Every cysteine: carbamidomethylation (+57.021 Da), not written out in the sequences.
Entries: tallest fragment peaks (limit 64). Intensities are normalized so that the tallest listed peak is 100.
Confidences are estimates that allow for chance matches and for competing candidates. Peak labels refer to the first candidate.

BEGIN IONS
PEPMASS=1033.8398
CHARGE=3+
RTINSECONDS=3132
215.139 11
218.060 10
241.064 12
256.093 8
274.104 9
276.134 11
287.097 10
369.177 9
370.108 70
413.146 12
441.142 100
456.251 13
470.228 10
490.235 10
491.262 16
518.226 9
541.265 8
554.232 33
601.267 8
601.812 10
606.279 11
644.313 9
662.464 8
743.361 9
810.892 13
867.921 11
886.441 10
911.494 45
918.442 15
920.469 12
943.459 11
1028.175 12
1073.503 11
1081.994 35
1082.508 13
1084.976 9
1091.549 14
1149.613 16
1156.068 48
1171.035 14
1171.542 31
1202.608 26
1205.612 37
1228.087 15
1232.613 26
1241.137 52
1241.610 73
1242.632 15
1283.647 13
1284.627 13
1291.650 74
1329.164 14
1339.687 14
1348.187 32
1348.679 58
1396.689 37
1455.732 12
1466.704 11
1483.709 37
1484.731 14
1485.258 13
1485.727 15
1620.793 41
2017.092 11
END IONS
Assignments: y4 = 491.262, y5 +D = 606.279, y6 +H = 743.361, y8 +SI = 943.459, y11 +EGL = 1242.632, y12 +P = 1339.687, y13 +G = 1396.689, y14 +S = 1483.709, y15 +H = 1620.793, y15++ = 810.892, y20++ = 1091.549, y21++ +E = 1156.068, y22++ +V = 1205.612, y23++ +A = 1241.137, y24++ +T = 1291.650, y25++ +L = 1348.187, y28++ +N(+0.98)GT = 1484.731, b5 = 518.226, y14-NH3 = 1466.704, y23-NH3++ = 1232.613, b6-H2O = 601.267, b18-H2O++ = 920.469, a5 = 490.235, precursor-NH3+++ = 1028.175, int N(+0.98)GT-H2O = 256.093, int N(+0.98)GT = 274.104, y25++ M+1 = 1348.679
Possible sequences: {"MN(+0.98)GTLTAVESFLTIHSGPEGLSIHDGTWK": "99%"}
Molecular formula: C137H211N35O45S | Precursor mass error: -1.4 ppm | Intensity explained: 46% | Backbone bonds with an ion: 16 of 28 | Protein: Saccharopine dehydrogenase-like oxidoreductase (SCCPDH, Q8NBX0) | Location: 170-198 | Taxon: Homo sapiens | Observed mass: 3098.498 Da

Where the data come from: Taxonomy: Homo sapiens. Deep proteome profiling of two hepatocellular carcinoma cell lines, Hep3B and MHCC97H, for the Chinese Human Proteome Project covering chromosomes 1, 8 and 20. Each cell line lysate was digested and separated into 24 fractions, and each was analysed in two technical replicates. Experimental condition: run type: fraction series; strain: Hep3B; material: cells; health: hepatocellular carcinoma; method: Q Exactive, data-dependent LC-MS/MS; fraction: fraction 14. These are HCD spectra.